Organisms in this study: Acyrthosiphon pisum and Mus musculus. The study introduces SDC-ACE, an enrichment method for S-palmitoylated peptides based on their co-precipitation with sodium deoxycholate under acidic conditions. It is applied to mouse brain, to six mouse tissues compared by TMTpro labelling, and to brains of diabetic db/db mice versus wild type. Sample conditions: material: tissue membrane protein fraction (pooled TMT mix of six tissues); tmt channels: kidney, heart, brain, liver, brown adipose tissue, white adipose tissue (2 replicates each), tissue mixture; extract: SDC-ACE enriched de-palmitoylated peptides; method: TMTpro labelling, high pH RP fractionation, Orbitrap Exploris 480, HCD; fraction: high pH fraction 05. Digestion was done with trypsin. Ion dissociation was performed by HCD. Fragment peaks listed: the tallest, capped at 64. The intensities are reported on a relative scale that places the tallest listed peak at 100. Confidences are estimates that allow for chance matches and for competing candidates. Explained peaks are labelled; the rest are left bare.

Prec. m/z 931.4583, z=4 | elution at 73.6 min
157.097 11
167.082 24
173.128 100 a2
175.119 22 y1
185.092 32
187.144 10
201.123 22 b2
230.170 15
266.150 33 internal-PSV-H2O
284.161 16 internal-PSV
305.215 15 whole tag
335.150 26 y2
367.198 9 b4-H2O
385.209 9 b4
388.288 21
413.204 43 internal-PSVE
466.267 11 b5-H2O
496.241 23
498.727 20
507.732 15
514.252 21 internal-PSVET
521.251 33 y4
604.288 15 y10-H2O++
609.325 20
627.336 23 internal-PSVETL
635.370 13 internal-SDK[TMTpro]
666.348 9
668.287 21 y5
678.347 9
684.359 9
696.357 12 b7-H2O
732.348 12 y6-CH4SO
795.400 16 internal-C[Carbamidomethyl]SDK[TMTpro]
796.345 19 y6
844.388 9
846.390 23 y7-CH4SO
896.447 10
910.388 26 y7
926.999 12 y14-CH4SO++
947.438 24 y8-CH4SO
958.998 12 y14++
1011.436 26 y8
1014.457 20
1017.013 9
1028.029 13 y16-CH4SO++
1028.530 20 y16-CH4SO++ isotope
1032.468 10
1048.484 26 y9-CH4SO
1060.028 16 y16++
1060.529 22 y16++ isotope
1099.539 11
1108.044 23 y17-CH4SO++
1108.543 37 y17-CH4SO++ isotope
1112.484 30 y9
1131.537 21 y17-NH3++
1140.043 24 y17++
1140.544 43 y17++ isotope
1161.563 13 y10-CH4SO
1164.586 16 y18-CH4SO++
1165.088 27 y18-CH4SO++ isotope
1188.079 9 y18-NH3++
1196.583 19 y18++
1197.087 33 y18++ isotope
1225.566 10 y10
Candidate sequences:
* SLPSVETLGC[Carbamidomethyl]TSVIC[Carbamidomethyl]SDK[TMTpro]TGTLTTNQM[Oxidation]SVC[Carbamidomethyl]R: secure
Theoretical neutral mass: 3721.7956 Da
Matched intensity: 78%
Bonds covered: 15 of 30
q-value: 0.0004
Stretches of unproven order: S1-L2, P3-S4, V5-V13, S16-D17, K18-T21, S28-V29